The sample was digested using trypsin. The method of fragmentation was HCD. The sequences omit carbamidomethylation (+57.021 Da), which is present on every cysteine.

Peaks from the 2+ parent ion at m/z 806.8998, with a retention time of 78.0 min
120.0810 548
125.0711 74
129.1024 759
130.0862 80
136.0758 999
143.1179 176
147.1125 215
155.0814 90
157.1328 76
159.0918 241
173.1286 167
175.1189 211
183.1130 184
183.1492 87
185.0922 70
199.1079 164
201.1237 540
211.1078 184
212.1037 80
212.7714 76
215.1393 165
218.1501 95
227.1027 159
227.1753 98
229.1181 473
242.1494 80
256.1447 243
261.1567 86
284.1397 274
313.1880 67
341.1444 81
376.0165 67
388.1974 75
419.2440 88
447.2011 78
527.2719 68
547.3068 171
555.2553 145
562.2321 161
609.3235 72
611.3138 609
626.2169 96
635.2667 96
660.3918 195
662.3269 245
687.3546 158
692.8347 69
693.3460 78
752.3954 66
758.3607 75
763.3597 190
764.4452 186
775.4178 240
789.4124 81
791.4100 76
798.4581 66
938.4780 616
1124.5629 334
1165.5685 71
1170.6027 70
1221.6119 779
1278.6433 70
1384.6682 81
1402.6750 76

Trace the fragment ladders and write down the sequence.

The precursor sits at m/z 806.8998 with charge 2+, so the neutral mass is 1611.785 Da.

From a start of water plus a proton (19.018), the y ions read from the C-terminal end:
y1 147.1125: +128.0947 = K
y2 218.1501: +71.0376 = A
y? 547.3068: +329.1567 = an unresolved gap
y? 660.3918: +113.0850 = L/I
y? 775.4178: +115.0260 = maybe D
y? 938.4780: +163.0602 = Y
y? 1124.5629: +186.0849 = W
y? 1221.6119: +97.0490 = P
y? 1384.6682: +163.0563 = Y
From the last y ion up to MH+: 228.12 = perhaps D + L/I, or E + V (order unknown)

These steps get as far as {228.12}YPWY{115.0260}L{329.1567}AK, leaving the gaps open. L is written for L/I.

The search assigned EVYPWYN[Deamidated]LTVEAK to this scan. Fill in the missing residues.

228.12 Da is EV, whose residues add up to 228.111.
115.0260 Da is N[Deamidated], whose residues add up to 115.027.
329.1567 Da is TVE, whose residues add up to 329.159.
Whole peptide: calculated 1611.782 Da, measured 1611.785.

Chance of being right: 99%
Annotated peaks: 136.0758 is immonium Y, 1221.6119 is y10, 129.1024 is y1-H2O, 938.4780 is y8, 611.3138 is y10++, 201.1237 is a2, 229.1181 is b2, 1124.5629 is y9, 284.1397 is PW internal, 256.1447 is PW-CO internal, 159.0918 is immonium W, 775.4178 is y7, 147.1125 is y1, 660.3918 is y6, 211.1078 is b2-H2O, 547.3068 is y5, 215.1393 is LT internal, 562.2321 is PWYN[Deamidated] internal, 218.1501 is y2, 1384.6682 is y11, 130.0862 is y1-NH3, 447.2011 is YPW internal, 692.8347 is y11++